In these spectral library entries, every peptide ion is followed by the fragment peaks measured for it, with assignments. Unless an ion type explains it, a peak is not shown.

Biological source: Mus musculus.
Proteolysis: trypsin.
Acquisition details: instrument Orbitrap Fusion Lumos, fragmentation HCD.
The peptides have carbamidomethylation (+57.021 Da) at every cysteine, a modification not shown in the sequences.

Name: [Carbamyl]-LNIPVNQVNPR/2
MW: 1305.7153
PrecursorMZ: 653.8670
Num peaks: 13
129.102 15 a1
157.097 17 b1
175.119 5 y1
200.139 6 internal NI-CO
228.134 20 internal NI
271.139 46 b2
272.171 5 y2
356.230 6 a3
384.220 5 b3
462.258 12 y8++
727.387 5 y6
826.452 6 y7
923.506 100 y8
Estimated confidence: highly likely, 85%